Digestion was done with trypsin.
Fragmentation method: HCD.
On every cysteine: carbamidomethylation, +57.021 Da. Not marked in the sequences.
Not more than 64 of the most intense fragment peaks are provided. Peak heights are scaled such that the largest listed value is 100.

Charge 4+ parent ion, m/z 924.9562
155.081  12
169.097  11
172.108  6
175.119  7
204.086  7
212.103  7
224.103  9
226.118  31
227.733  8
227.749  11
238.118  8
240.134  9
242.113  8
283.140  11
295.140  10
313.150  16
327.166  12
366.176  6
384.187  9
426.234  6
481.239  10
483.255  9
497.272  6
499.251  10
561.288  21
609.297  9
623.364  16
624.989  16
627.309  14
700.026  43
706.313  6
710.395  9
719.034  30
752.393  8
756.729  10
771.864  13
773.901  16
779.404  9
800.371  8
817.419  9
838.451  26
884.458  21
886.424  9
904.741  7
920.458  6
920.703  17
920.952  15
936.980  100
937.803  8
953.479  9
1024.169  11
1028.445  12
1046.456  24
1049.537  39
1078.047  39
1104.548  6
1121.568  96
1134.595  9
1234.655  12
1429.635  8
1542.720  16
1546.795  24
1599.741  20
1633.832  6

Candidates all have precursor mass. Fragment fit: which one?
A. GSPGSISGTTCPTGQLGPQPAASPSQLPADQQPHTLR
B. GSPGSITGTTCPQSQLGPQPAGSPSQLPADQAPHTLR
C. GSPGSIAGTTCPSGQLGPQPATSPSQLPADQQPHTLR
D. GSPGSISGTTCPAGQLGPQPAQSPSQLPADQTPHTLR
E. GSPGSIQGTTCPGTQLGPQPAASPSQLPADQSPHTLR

The answer is GSPGSIQGTTCPGTQLGPQPAASPSQLPADQSPHTLR, option E. b and y ion matches: 5 for A, 5 for B, 7 for C, 5 for D and 32 for E.

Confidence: 0.98
Annotation:
- y1, 175.119
- y5, 623.364
- y6, 710.395
- y7, 838.451
- y8, 953.479
- y10, 1121.568
- y10 2+, 561.288
- y11, 1234.655
- y14, 1546.795
- y14 2+, 773.901
- y15, 1633.832
- y15 2+, 817.419
- y18 2+, 936.980
- y18 3+, 624.989
- y20 2+, 1049.537
- y20 3+, 700.026
- y21 2+, 1078.047
- y21 3+, 719.034
- y22 2+, 1134.595
- y22 3+, 756.729
- y26 3+, 884.458
- y27 3+, 937.803
- y30 3+, 1024.169
- y32 3+, 1104.548
- b3, 242.113
- b6, 499.251
- b7, 627.309
- b10, 886.424
- b11, 1046.456
- b15, 1429.635
- b16, 1542.720
- b17, 1599.741
- b3-H2O, 224.103
- b6-H2O, 481.239
- b7-H2O, 609.297
- b11-H2O, 1028.445
- parent-H2O 4+, 920.458
- parent-NH3 4+, 920.703
- internal-PG, 155.081
- internal-PA, 169.097
- internal-PQ, 226.118
- internal-PAA, 240.134
- internal-GPQ, 283.140
- internal-PSQ-H2O, 295.140
- internal-PSQ, 313.150
- internal-PAAS, 327.166
- internal-PGTQ, 384.187
- internal-PSQL, 426.234
- internal-PGSIQ, 483.255
- internal-PGTQL, 497.272
- parent-NH3 4+ iso1, 920.952